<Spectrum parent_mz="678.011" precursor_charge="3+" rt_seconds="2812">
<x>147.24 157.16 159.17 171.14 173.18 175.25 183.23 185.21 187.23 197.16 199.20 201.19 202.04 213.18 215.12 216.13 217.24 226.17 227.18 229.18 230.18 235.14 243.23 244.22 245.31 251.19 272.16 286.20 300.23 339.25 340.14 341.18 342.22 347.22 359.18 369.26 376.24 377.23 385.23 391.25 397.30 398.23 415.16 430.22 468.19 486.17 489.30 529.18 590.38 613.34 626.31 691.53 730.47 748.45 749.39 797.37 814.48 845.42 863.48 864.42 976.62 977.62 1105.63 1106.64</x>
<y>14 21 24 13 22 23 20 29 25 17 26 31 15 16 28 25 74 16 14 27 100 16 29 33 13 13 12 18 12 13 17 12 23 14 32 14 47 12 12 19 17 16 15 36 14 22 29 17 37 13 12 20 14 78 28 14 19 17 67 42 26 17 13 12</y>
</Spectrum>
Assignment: NEDAVTLALELDGTTISNR, probability 0.99
Mods: none | Elemental formula: C84H142N24O34 | Calculated mass: 2031.0120 Da | Explained intensity: 43% | Backbone bonds with an ion: 13 of 18 | Protein's organism: Apis mellifera | Residues whose order the peaks leave open: N1-E2, V5-A8, S17-N18
What each peak is:
mz,ion
175.25,y1
376.24,y3
489.30,y4
590.38,y5
691.53,y6
748.45,y7
863.48,y8
976.62,y9
1105.63,y10
244.22,b2
359.18,b3
430.22,b4
814.48,b8
157.16,y1-H2O
272.16,y2-NH3
730.47,y7-H2O
845.42,y8-H2O
226.17,b2-H2O
613.34,b6-NH3
797.37,b8-NH3
377.23,y3 13C
749.39,y7 13C
864.42,y8 13C
977.62,y9 13C

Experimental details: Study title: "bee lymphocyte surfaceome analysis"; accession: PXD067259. Sample from Apis mellifera. Recorded for this sample: material: hemocytes; extract: cell-surface tryptic shaving peptides. The digesting enzyme was trypsin. The mass spectrometer used was Orbitrap Exploris 240, with HCD as the fragmentation method. Fragment masses are of low resolution, good to about 0.5 m/z.